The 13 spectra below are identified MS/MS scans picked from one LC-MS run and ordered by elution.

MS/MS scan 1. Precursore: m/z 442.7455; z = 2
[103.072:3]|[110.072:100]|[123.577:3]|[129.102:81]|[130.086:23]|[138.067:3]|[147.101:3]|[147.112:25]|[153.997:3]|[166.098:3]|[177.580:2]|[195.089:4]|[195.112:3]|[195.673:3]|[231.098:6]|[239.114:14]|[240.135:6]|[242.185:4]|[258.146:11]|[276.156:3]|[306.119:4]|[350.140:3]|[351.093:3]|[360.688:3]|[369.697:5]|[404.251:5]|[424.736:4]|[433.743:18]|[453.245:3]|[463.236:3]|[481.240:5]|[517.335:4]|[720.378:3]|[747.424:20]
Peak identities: 147.112 y1 +K; 276.156 y2 +E; 404.251 y3 +K; 517.335 y4 +L; 747.424 y6 +TE; 239.114 b2 +HT; 481.240 b4 +EL; 129.102 y1-H2O; 130.086 y1-NH3; 258.146 y2-H2O; 360.688 b6-H2O²⁺; 453.245 a4; 433.743 parent-H2O²⁺; 231.098 int(TE); 242.185 int(LK); 110.072 immonium H
Likeliest peptide: HTELKEK, near certain, 99%
Modifications: none
Precursor mass error: +0.1 ppm
Explained intensity: 84%
Bonds covered: 6 of 6
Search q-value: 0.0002
From protein: Alpha-2-macroglobulin receptor-associated protein (LRPAP1, P30533)
Taxon: Homo sapiens
Measured neutral mass: 883.476 Da

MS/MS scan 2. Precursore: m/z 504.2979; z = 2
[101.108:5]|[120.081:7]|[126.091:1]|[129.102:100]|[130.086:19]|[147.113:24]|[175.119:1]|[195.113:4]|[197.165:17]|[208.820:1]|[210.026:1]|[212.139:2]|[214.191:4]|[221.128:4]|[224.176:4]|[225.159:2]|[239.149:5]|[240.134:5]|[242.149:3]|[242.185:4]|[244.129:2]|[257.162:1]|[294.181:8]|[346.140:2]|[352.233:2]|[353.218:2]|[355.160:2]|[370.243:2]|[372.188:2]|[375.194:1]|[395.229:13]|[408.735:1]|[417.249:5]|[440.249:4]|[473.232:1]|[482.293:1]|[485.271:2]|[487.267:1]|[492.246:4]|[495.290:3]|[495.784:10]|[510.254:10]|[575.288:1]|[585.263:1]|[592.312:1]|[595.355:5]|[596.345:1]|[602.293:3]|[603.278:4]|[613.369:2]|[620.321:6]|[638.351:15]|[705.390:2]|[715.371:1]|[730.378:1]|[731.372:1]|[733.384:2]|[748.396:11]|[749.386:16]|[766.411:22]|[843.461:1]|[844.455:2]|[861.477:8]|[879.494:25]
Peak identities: 147.113 y1 +K; 294.181 y2 +F; 395.229 y3 +T; 510.254 y4 +D; 638.351 y5 +K; 766.411 y6 +Q; 879.494 y7 +I; 440.249 y7²⁺; 242.185 b2 +KI; 370.243 b3 +Q; 613.369 b5 +KD; 861.477 b7 +TF; 129.102 y1-H2O; 130.086 y1-NH3; 492.246 y4-H2O; 748.396 y6-H2O; 749.386 y6-NH3; 375.194 y6-NH3²⁺; 224.176 b2-H2O; 225.159 b2-NH3; 352.233 b3-H2O; 353.218 b3-NH3; 595.355 b5-H2O; 596.345 b5-NH3; 843.461 b7-H2O; 844.455 b7-NH3; 101.108 a1; 214.191 a2; 495.290 parent-H2O²⁺; 495.784 parent-NH3²⁺; 242.149 int(IQ); 244.129 int(KD); 257.162 int(QK); 372.188 int(QKD); 473.232 int(QKDT); 485.271 int(IQKD); 120.081 immonium F
Likeliest peptide: KIQKDTFK, near certain, 99%
Modifications: none
Precursor mass error: +0.1 ppm
Explained intensity: 82%
Bonds covered: 7 of 7
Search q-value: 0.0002
From protein: Asporin (ASPN, Q9BXN1)
Taxon: Homo sapiens
Measured neutral mass: 1006.581 Da

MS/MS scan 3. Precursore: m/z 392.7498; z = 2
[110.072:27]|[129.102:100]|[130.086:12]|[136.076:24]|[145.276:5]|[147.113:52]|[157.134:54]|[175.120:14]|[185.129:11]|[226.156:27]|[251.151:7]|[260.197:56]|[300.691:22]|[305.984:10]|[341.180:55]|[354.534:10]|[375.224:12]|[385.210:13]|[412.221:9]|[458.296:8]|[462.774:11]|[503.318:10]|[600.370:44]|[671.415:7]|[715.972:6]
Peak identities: 147.113 y1 +K; 260.197 y2 +I; 375.224 y3 +D; 503.318 y4 +K; 600.370 y5 +P; 300.691 y5²⁺; 671.415 y6 +A; 185.129 b2 +LA; 129.102 y1-H2O; 130.086 y1-NH3; 157.134 a2; 226.156 int(PK); 341.180 int(PKD); 412.221 int(APKD)
Likeliest peptide: LAPKDIK, near certain, 99%
Modifications: none
Precursor mass error: -0.5 ppm
Explained intensity: 78%
Bonds covered: 6 of 6
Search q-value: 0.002
From protein: Beta-centractin (ACTR1B, P42025)
Taxon: Homo sapiens
Measured neutral mass: 783.485 Da

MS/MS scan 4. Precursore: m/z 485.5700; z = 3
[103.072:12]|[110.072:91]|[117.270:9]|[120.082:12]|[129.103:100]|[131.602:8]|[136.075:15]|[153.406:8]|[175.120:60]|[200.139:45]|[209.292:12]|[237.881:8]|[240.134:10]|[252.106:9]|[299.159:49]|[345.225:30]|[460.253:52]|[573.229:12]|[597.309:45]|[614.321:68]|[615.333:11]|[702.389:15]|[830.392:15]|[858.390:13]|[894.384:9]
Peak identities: 175.120 y1 +R; 345.225 y3 +AV; 460.253 y4 +D; 597.309 y5 +H; 299.159 y5²⁺; 573.229 b5; 858.390 b8 +TAL; 110.072 immonium H
Likeliest peptide: DREGDTALHDAVR, very likely, 90%
Modifications: none
Precursor mass error: -1.9 ppm
Explained intensity: 49%
Bonds covered: 5 of 12
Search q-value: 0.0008
From protein: Ankyrin repeat domain-containing protein 2 (ANKRD2, Q9GZV1)
Taxon: Homo sapiens
Measured neutral mass: 1453.688 Da

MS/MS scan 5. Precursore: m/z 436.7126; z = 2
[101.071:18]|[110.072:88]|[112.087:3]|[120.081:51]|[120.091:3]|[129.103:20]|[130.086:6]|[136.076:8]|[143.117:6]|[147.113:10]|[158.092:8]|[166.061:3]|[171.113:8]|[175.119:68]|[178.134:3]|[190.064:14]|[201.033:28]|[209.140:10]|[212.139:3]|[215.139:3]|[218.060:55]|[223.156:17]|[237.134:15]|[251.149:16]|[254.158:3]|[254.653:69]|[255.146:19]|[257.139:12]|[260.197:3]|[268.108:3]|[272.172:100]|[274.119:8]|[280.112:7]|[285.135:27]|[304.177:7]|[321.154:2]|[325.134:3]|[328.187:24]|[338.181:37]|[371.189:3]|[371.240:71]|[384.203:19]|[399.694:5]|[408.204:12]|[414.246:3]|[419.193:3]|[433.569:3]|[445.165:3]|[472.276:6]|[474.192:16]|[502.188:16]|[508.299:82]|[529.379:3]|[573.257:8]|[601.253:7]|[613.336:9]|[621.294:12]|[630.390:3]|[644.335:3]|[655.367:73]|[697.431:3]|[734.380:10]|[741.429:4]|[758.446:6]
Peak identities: 175.119 y1 +R; 272.172 y2 +P; 371.240 y3 +V; 508.299 y4 +H; 254.653 y4²⁺; 655.367 y5 +F; 328.187 y5²⁺; 408.204 y6²⁺ +C(cam); 218.060 b2 +GC(cam); 502.188 b4 +FH; 601.253 b5 +V; 158.092 y1-NH3; 255.146 y2-NH3; 399.694 y6-NH3²⁺; 190.064 a2; 474.192 a4; 573.257 a5; 209.140 int(HV-CO); 237.134 int(HV); 257.139 int(FH-CO); 285.135 int(FH); 384.203 int(FHV); 445.165 int(C(cam)FH); 110.072 immonium H; 112.087 immonium R-NH3; 120.081 immonium F
Likeliest peptide: GC(cam)FHVPR, near certain, 99%
Modifications: carbamidomethylation on C2
Precursor mass error: -1.9 ppm
Explained intensity: 75%
Bonds covered: 6 of 6
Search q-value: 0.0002
From protein: N-acylglucosamine 2-epimerase (RENBP, P51606)
Taxon: Homo sapiens
Measured neutral mass: 871.411 Da

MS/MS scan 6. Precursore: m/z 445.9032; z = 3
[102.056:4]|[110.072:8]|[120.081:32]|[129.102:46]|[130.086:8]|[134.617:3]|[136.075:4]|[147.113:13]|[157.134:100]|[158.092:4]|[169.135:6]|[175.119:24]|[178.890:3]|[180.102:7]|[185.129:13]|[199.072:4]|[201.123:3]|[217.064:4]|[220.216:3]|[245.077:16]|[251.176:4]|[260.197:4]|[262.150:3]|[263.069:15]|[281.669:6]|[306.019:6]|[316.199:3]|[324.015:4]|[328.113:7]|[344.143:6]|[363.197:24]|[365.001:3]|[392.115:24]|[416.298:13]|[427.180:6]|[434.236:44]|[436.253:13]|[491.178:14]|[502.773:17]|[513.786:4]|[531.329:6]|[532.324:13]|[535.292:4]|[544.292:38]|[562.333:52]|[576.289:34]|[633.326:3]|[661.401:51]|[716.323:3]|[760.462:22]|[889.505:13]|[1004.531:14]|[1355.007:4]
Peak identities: 175.119 y1 +R; 262.150 y2 +S; 363.197 y3 +T; 434.236 y4 +A; 562.333 y5 +K; 281.669 y5²⁺; 661.401 y6 +V; 760.462 y7 +V; 889.505 y8 +E; 1004.531 y9 +D; 502.773 y9²⁺; 576.289 y10²⁺ +M(ox); 185.129 b2 +AL; 158.092 y1-NH3; 436.253 y8-H2O²⁺; 544.292 y10-CH4SO²⁺; 157.134 a2; 245.077 int(DE); 263.069 int(M(ox)D); 344.143 int(DEV); 392.115 int(M(ox)DE); 491.178 int(M(ox)DEV); 102.056 immonium E
Likeliest peptide: ALM(ox)DEVVKATSR, near certain, 99%
Modifications: oxidation on M3
Precursor mass error: +1.0 ppm
Explained intensity: 70%
Bonds covered: 10 of 11
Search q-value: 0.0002
From protein: Phosphoglycerate kinase 1 (PGK1, P00558)
Taxon: Homo sapiens
Measured neutral mass: 1334.688 Da

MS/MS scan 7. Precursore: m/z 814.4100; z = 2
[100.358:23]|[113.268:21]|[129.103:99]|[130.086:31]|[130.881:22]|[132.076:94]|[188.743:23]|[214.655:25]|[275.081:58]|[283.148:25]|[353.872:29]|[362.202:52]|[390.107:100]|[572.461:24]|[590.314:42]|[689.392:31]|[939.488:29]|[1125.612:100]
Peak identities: 362.202 y3 +SQK; 590.314 y5 +EV; 1125.612 y10; 275.081 b2 +NC(cam); 390.107 b3 +D; 129.103 y1-H2O; 130.086 y1-NH3
Likeliest peptide: NC(cam)DISVHLVEVSQK, very likely, 90%
Modifications: carbamidomethylation on C2
Precursor mass error: +1.2 ppm
Explained intensity: 58%
Bonds covered: 5 of 13
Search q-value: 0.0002
From protein: Protein arginine methyltransferase NDUFAF7, mitochondrial (NDUFAF7, Q7L592)
Taxon: Homo sapiens
Measured neutral mass: 1626.805 Da

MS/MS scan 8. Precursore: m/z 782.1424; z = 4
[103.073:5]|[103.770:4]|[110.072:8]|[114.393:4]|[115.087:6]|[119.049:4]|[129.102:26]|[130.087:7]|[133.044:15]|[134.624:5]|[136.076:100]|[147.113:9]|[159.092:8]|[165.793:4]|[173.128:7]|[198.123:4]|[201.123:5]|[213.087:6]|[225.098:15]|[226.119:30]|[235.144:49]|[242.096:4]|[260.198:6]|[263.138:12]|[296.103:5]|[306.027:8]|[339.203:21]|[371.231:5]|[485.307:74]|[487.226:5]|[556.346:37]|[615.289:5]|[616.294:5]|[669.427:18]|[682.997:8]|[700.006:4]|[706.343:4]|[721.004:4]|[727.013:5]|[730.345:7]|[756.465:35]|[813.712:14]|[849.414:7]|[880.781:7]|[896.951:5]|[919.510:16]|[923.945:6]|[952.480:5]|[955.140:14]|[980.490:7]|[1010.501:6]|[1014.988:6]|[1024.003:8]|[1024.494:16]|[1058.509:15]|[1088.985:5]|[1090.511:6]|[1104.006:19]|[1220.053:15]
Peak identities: 147.113 y1 +K; 260.198 y2 +I; 485.307 y4 +PQ; 556.346 y5 +A; 669.427 y6 +L; 756.465 y7 +S; 919.510 y8 +Y; 955.140 y26³⁺; 263.138 b2 +YV; 487.226 b4 +SH; 615.289 b6 +GA; 923.945 b17²⁺; 616.294 b17³⁺; 980.490 b18²⁺ +L; 1024.003 b19²⁺ +S; 682.997 b19³⁺; 1104.006 b20²⁺ +C(cam); 129.102 y1-H2O; 130.087 y1-NH3; 371.231 y3-NH3; 1014.988 b19-H2O²⁺; 1220.053 b22-H2O²⁺; 235.144 a2; 173.128 int(LS-CO); 198.123 int(PQ-CO); 201.123 int(LS); 225.098 int(SH); 226.119 int(PQ); 339.203 int(PQI); 110.072 immonium H; 133.044 immonium C(cam); 136.076 immonium Y
Likeliest peptide: YVSHGATGKGNDQVRFELSC(cam)YSLAPQIK, very likely, 90%
Modifications: carbamidomethylation on C20
Precursor mass error: +0.2 ppm
Explained intensity: 78%
Bonds covered: 13 of 27
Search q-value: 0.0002
From protein: Argininosuccinate synthase (ASS1, P00966)
Taxon: Homo sapiens
Measured neutral mass: 3124.540 Da

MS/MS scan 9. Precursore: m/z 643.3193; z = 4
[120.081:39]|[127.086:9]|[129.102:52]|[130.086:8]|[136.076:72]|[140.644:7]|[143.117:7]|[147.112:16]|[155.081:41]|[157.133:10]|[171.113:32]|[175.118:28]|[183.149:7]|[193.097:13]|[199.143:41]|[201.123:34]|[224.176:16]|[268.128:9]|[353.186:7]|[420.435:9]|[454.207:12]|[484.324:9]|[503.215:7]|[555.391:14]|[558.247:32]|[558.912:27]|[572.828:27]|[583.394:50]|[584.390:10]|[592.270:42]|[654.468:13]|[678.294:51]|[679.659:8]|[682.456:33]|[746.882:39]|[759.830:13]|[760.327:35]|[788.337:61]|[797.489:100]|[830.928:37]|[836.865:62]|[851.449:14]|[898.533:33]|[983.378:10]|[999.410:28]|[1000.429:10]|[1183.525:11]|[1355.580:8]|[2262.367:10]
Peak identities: 147.112 y1 +K; 454.207 y3 +C(cam)F; 999.410 y7; 1183.525 y9 +AI; 592.270 y9²⁺; 1355.580 y11 +GD; 678.294 y11²⁺; 759.830 y12²⁺ +Y; 788.337 y13²⁺ +G; 836.865 y14²⁺ +P; 558.247 y14³⁺; 484.324 b4; 583.394 b5 +V; 682.456 b6 +V; 797.489 b7 +D; 898.533 b8 +T; 129.102 y1-H2O; 130.086 y1-NH3; 127.086 b2-NH3²⁺; 654.468 a6; 155.081 int(PG); 199.143 int(VV); 201.123 int(TV); 120.081 immonium F; 136.076 immonium Y
Likeliest peptide: LRLTVVDTPGYGDAINC(cam)RDC(cam)FK, near certain, 99%
Modifications: carbamidomethylation on C17 and carbamidomethylation on C20
Precursor mass error: +2.5 ppm
Explained intensity: 69%
Bonds covered: 12 of 21
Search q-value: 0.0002
From protein: Septin-2 (SEPTIN2, Q15019)
Taxon: Homo sapiens
Measured neutral mass: 2569.248 Da

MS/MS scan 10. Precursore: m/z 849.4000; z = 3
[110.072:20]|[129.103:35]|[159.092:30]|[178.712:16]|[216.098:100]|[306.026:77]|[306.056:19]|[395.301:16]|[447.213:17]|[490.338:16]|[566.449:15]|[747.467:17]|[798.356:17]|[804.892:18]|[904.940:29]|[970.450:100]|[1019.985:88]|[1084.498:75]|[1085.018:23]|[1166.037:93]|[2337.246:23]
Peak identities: 804.892 y13²⁺; 904.940 y15²⁺ +AE; 970.450 y16²⁺ +M; 1019.985 y17²⁺ +V; 1084.498 y18²⁺ +E; 1166.037 y19²⁺ +Y; 216.098 b2 +SQ; 159.092 immonium W
Likeliest peptide: SQYEVMAEQNRKDAEAWFTSR, very likely, 90%
Modifications: none
Precursor mass error: +4.9 ppm
Explained intensity: 63%
Bonds covered: 6 of 20
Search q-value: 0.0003
From protein: Keratin, type I cytoskeletal 19 (KRT19, P08727)
Taxon: Homo sapiens
Measured neutral mass: 2545.178 Da

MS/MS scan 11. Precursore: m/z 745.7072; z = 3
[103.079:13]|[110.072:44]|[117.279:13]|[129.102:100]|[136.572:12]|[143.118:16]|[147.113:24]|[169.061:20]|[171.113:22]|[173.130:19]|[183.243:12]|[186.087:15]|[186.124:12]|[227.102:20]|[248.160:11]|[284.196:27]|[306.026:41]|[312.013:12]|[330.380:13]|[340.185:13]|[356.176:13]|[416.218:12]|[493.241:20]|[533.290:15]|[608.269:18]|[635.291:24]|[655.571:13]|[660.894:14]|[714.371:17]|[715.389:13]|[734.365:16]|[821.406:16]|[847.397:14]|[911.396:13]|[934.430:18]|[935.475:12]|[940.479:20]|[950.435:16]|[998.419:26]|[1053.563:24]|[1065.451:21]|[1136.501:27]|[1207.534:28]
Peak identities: 147.113 y1 +K; 248.160 y2 +T; 493.241 y4 +NM; 608.269 y5 +D; 911.396 y8 +GM(ox)V; 998.419 y9 +S; 186.087 b2 +GQ; 714.371 b7; 940.479 b9 +PE; 1053.563 b10 +L; 129.102 y1-H2O; 847.397 y8-CH4SO; 934.430 y9-CH4SO; 169.061 b2-NH3; 340.185 int(IPE)
Likeliest peptide: GQTEGKIPELLASGM(ox)VDNMTK, near certain, 99%
Modifications: oxidation on M15
Precursor mass error: +3.4 ppm
Explained intensity: 41%
Bonds covered: 10 of 20
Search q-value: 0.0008
From protein: Leukocyte elastase inhibitor (SERPINB1, P30740)
Taxon: Homo sapiens
Measured neutral mass: 2234.100 Da
Apparently also in the isolation window: GILAADESVGTMGNR/2 at m/z 745.87, with 171.113 b2; 284.196 b3; 635.291 y6; 950.435 y9; 1136.501 y11; 1207.534 y12

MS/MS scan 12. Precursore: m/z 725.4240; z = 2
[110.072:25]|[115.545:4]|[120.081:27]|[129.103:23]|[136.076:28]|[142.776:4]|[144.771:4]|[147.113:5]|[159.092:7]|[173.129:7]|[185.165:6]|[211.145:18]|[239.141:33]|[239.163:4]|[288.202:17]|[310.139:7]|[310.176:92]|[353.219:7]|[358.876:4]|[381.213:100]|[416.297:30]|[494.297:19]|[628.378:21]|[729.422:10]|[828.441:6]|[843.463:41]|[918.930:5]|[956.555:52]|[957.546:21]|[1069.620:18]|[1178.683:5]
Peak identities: 147.113 y1 +K; 310.176 y2 +Y; 381.213 y3 +A; 494.297 y4 +L; 1178.683 y10; 1069.620 b10; 129.103 y1-H2O; 136.076 immonium Y
Likeliest peptide: LASKKAVEELAYK, very likely, 90%
Modifications: none
Precursor mass error: +6.6 ppm
Explained intensity: 44%
Bonds covered: 5 of 12
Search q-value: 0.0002
From protein: BUD13 homolog (BUD13, Q9BRD0)
Taxon: Homo sapiens
Measured neutral mass: 1448.833 Da

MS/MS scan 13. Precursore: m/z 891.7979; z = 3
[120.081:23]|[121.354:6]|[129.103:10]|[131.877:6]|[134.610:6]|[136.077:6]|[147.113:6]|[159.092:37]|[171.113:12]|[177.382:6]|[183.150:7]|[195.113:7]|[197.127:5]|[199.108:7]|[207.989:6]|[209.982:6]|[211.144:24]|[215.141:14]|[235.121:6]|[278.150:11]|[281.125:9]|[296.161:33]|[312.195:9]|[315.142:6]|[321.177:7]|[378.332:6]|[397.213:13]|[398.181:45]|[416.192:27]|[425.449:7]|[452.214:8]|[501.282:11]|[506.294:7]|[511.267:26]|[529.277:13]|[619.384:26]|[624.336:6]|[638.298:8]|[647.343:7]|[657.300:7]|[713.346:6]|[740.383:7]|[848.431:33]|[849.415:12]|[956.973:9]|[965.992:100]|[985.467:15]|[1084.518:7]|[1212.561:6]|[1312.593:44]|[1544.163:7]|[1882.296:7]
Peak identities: 147.113 y1 +K; 321.177 y3 +SS; 452.214 y4 +M; 638.298 y5 +W; 848.431 y7 +PL; 1312.593 y11; 713.346 y12²⁺ +I; 965.992 y17²⁺; 315.142 b3 +AGW; 416.192 b4 +T; 529.277 b5 +I; 129.103 y1-H2O; 956.973 y17-H2O²⁺; 398.181 b4-H2O; 511.267 b5-H2O; 501.282 a5; 171.113 int(TP-CO); 183.150 int(PI-CO); 195.113 int(PP); 197.127 int(TI-H2O); 199.108 int(TP); 211.144 int(PI); 215.141 int(TI); 235.121 int(HP); 278.150 int(TPP-H2O); 296.161 int(TPP); 506.294 int(PPTPI); 619.384 int(PPTPII); 159.092 immonium W
Likeliest peptide: AGWTIITPPTPIIPDDHPLWMSSK, very likely, 90%
Modifications: none
Precursor mass error: +1.7 ppm
Explained intensity: 75%
Bonds covered: 11 of 23
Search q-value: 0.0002
From protein: Glycine amidinotransferase, mitochondrial (GATM, P50440)
Taxon: Homo sapiens
Measured neutral mass: 2672.372 Da

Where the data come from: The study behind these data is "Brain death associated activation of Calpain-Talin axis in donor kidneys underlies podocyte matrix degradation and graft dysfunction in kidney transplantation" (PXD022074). Derived from Homo sapiens. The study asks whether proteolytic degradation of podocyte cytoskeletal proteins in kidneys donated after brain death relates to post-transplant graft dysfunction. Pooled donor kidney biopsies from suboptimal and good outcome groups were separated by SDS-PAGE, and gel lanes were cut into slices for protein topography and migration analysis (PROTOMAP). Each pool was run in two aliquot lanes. Protease used: trypsin. The measurements were made on Q Exactive HF.